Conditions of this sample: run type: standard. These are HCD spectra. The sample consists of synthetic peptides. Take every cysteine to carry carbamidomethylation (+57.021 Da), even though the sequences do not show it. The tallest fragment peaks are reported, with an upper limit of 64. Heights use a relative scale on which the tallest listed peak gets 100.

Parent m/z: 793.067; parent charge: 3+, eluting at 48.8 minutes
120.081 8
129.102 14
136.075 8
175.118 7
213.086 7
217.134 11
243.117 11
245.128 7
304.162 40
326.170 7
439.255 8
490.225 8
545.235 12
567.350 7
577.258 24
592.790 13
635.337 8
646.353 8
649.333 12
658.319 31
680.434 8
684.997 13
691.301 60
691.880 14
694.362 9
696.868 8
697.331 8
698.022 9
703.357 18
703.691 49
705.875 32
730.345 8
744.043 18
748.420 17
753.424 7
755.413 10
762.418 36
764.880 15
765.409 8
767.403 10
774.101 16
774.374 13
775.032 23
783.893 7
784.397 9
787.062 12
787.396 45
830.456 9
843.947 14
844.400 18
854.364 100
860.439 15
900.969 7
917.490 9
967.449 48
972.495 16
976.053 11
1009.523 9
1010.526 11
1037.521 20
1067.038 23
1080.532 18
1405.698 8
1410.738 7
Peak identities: 854.364 (y7); 691.301 (y6); 967.449 (y8); 787.396 (precursor-NH3^3); 304.162 (y2); 762.418 (b13^2); 705.875 (b12^2); 658.319 (b6); 577.258 (y5); 1067.038 (y18^2); 1037.521 (b18^2); 1080.532 (y9); 703.357 (y12^2); 744.043 (y19^3); 844.400 (b7); 972.495 (b8); 860.439 (y14^2); 843.947 (b14^2); 592.790 (b10^2); 649.333 (b11^2); 787.062 (precursor-H2O^3); 545.235 (b5); 217.134 (a2); 767.403 (y13^2); 1009.523 (y17^2); 696.868 (b12-H2O^2); 439.255 (int(PDIL)); 697.331 (int(PDGQIW)); 1405.698 (y12); 120.081 (immonium F); 490.225 (y4); 136.075 (immonium Y); 245.128 (b2); 900.969 (b15^2); 213.086 (int(PD)); 326.170 (int(PDI)); 175.118 (y1); 1410.738 (b12)
Matches:
1. FPDGQIWKPDILLYNSADER: 95%
Chemical formula: C109H161N27O33
Calculated monoisotopic mass: 2376.1750 Da
Measured neutral mass: 2376.179 Da
Stretches of unproven order: G4-Q5, P9-D10, A17-D18